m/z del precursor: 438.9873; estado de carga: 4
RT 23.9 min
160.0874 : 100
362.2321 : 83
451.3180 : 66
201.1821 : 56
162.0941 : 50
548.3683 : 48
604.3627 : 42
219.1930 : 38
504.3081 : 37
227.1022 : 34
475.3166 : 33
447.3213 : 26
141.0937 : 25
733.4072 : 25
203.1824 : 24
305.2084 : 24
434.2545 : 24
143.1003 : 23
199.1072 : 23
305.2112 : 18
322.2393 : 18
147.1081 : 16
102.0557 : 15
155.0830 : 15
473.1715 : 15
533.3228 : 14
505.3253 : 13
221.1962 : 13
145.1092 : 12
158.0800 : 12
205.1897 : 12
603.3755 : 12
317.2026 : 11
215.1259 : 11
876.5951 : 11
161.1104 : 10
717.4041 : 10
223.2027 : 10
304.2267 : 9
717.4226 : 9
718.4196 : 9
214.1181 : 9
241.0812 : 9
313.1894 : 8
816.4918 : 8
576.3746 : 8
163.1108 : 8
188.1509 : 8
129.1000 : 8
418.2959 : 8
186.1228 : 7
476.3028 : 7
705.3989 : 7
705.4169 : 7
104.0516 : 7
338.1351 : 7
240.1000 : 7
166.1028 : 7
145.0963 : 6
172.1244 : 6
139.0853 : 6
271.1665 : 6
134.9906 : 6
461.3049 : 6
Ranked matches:
- [iTRAQ8plex]-GLEEPEMDPK[iTRAQ8plex], 99%
Mods: an iTRAQ 8-plex tag on the N-terminus and an iTRAQ 8-plex tag on K10; Calculated mass: 1751.9225 Da; Share of listed intensity explained: 32%; Backbone bonds with an ion: 6 of 9; Taxon: Mus musculus
Peak labels: 102.0557 is imm(E), 104.0516 is imm(M), 305.2112 is intact tag, 362.2321 is b1, 447.3213 is a2, 451.3180 is y1, 473.1715 is int. PEMD, 475.3166 is b2, 548.3683 is y2, 576.3746 is a3, 604.3627 is b3, 733.4072 is b4

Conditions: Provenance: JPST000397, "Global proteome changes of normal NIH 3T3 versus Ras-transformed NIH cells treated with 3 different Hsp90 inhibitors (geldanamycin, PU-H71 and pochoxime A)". Sampled organism(s): Mus musculus. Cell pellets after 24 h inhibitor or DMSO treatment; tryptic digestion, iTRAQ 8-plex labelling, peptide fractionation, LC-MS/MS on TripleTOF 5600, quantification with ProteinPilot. Conditions of this sample: material: cultured fibroblast cells; time: 24 h treatment; medium: DMEM with 10% fetal bovine serum; mixed in run: normal NIH-3T3 and Ras-transformed NIH-3T3 cells treated with vehicle (DMSO), geldanamycin, PU-H71 or pochoxime A. The proteins underwent trypsin digestion. Tandem mass spectra were obtained on TripleTOF 5600.